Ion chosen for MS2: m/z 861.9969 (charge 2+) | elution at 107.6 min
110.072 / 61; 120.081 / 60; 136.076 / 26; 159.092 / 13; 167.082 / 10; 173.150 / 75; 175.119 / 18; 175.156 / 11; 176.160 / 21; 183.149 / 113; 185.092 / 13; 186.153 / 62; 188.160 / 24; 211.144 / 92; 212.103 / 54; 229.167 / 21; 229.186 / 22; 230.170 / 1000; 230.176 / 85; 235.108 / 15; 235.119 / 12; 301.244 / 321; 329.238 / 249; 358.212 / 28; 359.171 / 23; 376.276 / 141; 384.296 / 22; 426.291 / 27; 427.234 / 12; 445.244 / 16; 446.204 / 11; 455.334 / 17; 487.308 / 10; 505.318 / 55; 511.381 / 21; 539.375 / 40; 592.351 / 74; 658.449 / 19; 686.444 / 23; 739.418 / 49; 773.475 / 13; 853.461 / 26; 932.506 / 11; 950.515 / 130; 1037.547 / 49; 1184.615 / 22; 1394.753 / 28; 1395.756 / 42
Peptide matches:
1. [TMT6plex]-VPLFSPNFSEK[TMT6plex], 0.99
PTMs: a TMT 6/10/11-plex tag on the N-terminus and a TMT 6/10/11-plex tag on K11
Formula: C76[13C]8H129N15[15N]2O21
Theoretical neutral mass: 1721.9758 Da
Share of listed intensity explained: 85%
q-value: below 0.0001
From protein: Zinc phosphodiesterase ELAC protein 2 (ELAC2, Q9BQ52)
Location: 732-742
Taxon: Homo sapiens
Order not shown by the fragments: none
Matched peaks:
| m/z | ion |
|---|---|
| 120.081 | immonium F |
| 167.082 | int(SP-H2O) |
| 183.149 | int(PL-CO) |
| 185.092 | int(SP) |
| 211.144 | int(PL) |
| 212.103 | int(PN) |
| 230.170 | cleaved tag |
| 235.108 | int(FS) |
| 301.244 | a(1) |
| 329.238 | b(1) |
| 358.212 | int(PLF) |
| 359.171 | int(PNF) |
| 376.276 | y(1) |
| 426.291 | b(2) |
| 427.234 | y(5)^2 |
| 445.244 | int(PLFS) |
| 446.204 | int(FSPN) |
| 487.308 | y(2)-H2O |
| 505.318 | y(2) |
| 511.381 | a(3) |
| 539.375 | b(3) |
| 592.351 | y(3) |
| 658.449 | a(4) |
| 686.444 | b(4) |
| 739.418 | y(4) |
| 773.475 | b(5) |
| 853.461 | y(5) |
| 932.506 | y(6)-H2O |
| 950.515 | y(6) |
| 1037.547 | y(7) |
| 1184.615 | y(8) |
| 1394.753 | y(10) |
| 1395.756 | y(10) isotope |

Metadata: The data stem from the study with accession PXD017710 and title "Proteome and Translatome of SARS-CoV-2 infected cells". Organism of origin: Homo sapiens. Sample conditions: run type: fraction series; material: cells; fraction: 7. Digest: trypsin. The instrument was Q Exactive HF, and the fragmentation method was HCD.